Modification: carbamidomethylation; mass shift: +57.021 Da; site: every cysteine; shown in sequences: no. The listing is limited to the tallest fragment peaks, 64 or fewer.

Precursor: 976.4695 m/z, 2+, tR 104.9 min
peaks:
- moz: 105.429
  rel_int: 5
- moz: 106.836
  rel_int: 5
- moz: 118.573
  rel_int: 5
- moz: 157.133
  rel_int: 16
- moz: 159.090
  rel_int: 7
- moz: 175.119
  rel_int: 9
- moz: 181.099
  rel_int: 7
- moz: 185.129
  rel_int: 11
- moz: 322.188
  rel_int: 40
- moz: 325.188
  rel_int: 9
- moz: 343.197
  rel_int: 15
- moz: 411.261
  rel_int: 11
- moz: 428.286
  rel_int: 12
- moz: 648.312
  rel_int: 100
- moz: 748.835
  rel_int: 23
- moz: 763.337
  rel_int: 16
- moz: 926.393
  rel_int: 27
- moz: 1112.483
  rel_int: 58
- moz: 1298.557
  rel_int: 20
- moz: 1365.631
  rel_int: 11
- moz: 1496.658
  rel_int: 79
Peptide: AILGTPTWWYDPNDFR
Assignment confidence: 99%
Other contenders: none
Mods: none | Calculated monoisotopic mass: 1950.9264 Da | Matched intensity: 84% | Protein's organism: Pisum sativum | Measured neutral mass: 1950.924 Da
Assigned peaks:
157.13	a2
159.09	imm. W
175.12	y1
185.13	b2
322.19	y2
648.31	y5
748.84	y11²⁺
763.34	y6
926.39	y7
1112.48	y8
1298.56	y9
1496.66	y11

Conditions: Sample: Lathyrus oleraceus. Conditions of this sample: material: chloroplast membrane fraction; extract: sucrose gradient membrane fraction, in-gel tryptic digest. Proteins were subjected to digestion with trypsin. The peptides were measured on Orbitrap Eclipse.